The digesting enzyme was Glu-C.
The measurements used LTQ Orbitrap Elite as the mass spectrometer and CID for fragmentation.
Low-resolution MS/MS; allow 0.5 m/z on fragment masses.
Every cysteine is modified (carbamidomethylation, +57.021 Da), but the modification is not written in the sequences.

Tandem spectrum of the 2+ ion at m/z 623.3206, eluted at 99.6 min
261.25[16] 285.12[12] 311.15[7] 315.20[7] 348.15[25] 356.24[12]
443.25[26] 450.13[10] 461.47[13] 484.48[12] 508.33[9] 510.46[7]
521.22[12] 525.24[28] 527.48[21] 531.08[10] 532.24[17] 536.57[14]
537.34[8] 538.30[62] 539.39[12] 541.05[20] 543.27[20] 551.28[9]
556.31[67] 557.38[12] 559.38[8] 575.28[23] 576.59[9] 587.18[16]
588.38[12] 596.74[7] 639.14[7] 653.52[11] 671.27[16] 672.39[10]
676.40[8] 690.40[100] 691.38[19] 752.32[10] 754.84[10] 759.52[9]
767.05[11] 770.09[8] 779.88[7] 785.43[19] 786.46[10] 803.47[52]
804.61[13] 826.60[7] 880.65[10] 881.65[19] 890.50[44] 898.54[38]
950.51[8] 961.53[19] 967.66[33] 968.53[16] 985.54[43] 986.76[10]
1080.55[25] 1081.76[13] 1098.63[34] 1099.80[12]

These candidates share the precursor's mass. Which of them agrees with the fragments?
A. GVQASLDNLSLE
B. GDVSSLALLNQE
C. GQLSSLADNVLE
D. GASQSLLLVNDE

GVQASLDNLSLE, candidate A. Count of matched b and y ions: 17 for A, 2 for B, 3 for C and 2 for D.

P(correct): 99%
Marked peaks:
| m/z | ion |
|---|---|
| 261.25 | y2 |
| 348.15 | y3 |
| 575.28 | y5 |
| 690.40 | y6 |
| 803.47 | y7 |
| 890.50 | y8 |
| 961.53 | y9 |
| 285.12 | b3 |
| 356.24 | b4 |
| 443.25 | b5 |
| 556.31 | b6 |
| 671.27 | b7 |
| 785.43 | b8 |
| 898.54 | b9 |
| 985.54 | b10 |
| 1098.63 | b11 |
| 538.30 | b6-18 |
| 1080.55 | b11-18 |
| 539.39 | b6-18 isotope |
| 691.38 | y6 isotope |
| 804.61 | y7 isotope |
| 1099.80 | b11 isotope |